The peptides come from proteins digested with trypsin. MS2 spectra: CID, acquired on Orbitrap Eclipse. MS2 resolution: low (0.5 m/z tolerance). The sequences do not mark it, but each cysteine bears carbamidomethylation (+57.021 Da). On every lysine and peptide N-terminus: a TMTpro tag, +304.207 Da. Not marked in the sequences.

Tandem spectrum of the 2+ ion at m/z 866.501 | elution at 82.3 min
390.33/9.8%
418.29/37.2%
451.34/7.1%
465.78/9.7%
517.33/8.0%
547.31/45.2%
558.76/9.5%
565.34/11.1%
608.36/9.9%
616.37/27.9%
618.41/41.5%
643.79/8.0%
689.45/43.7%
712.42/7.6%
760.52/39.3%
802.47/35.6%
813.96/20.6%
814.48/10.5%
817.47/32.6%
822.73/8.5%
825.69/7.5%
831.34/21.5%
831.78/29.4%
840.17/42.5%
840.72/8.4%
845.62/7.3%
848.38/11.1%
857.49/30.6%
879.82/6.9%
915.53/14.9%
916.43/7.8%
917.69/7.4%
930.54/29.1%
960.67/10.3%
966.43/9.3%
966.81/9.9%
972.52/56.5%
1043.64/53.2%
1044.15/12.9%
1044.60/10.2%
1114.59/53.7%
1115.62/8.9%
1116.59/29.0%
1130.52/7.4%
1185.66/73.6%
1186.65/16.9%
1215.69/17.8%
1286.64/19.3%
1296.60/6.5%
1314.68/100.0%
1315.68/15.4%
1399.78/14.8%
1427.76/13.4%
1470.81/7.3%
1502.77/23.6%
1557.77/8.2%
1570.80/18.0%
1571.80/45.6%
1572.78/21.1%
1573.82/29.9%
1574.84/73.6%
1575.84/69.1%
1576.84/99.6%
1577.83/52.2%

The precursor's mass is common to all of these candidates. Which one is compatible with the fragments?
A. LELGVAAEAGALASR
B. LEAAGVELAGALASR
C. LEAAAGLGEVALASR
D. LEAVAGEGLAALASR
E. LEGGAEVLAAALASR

(C)
The counts of b and y ions that match are 12 for A, 15 for B, 22 for C, 13 for D and 11 for E.

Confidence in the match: 0.99
Annotation:
1314.68: y14
1185.66: y13
972.52: y10
1114.59: y12
1043.64: y11
547.31: b2
689.45: b4
618.41: b3
760.52: b5
418.29: b1
802.47: y8
817.47: b6
857.49: precursor-H2O++
930.54: b7
1116.59: b9
616.37: y6
1286.64: b11
1215.69: b10
1186.65: y13 13C
1315.68: y14 13C
915.53: y9
1399.78: b12
390.33: a1
1115.62: y12 13C
1557.77: b14
517.33: y5
916.43: y9 13C
1470.81: b13
1296.60: y14-H2O